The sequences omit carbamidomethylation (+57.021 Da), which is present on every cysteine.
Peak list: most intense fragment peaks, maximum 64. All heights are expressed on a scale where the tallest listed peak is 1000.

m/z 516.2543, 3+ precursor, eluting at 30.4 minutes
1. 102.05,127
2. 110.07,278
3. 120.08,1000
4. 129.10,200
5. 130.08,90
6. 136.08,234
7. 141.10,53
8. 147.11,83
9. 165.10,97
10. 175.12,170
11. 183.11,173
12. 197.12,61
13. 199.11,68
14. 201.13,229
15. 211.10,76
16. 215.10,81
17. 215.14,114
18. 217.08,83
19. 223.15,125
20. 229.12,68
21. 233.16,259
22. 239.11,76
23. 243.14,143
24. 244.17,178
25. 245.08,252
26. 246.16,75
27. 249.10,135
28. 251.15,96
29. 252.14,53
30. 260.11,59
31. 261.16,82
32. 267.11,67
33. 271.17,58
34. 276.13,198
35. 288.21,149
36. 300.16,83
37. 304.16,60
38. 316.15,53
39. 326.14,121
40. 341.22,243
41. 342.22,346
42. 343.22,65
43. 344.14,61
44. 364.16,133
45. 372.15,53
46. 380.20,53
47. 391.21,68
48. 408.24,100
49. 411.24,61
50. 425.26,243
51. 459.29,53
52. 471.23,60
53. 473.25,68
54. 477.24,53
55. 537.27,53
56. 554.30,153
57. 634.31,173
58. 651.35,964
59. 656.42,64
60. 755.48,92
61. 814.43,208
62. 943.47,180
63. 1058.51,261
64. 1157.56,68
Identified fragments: [(175.12, "y1"), (288.21, "y2"), (425.26, "y3"), (554.30, "y4"), (651.35, "y5"), (814.43, "y6"), (943.47, "y7"), (1058.51, "y8"), (1157.56, "y9"), (261.16, "b2"), (271.17, "y2-NH3"), (408.24, "y3-NH3"), (537.27, "y4-NH3"), (233.16, "a2"), (215.10, "VD internal"), (217.08, "DE-CO internal"), (229.12, "EV internal"), (245.08, "DE internal"), (249.10, "EH-H2O internal"), (251.15, "HI internal"), (267.11, "EH internal"), (326.14, "EVD-H2O internal"), (344.14, "EVD internal"), (364.16, "PEH internal"), (102.05, "immonium E"), (110.07, "immonium H"), (120.08, "immonium F"), (136.08, "immonium Y")]
Proposed sequence: FLEVDEYPEHIR 0.99
Explained intensity: 60%; Bonds covered: 10 of 11; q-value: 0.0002; Source protein: Ubiquitin carboxyl-terminal hydrolase 47 (USP47, A0A5F9C214)

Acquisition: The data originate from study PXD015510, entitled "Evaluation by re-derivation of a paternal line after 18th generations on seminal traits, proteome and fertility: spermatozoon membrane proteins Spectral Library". Taxonomy: Oryctolagus cuniculus cuniculus. Pooled sperm membrane protein extracts resolved by 1D SDS-PAGE, 5 gel slices in-gel trypsin digested; nanoLC C18 30-min gradient on TripleTOF 5600, data-dependent acquisition for SWATH spectral library. Experimental condition: strain: paternal line R; material: spermatozoa. Protease for the digest: trypsin. Acquisition was done on TripleTOF 5600.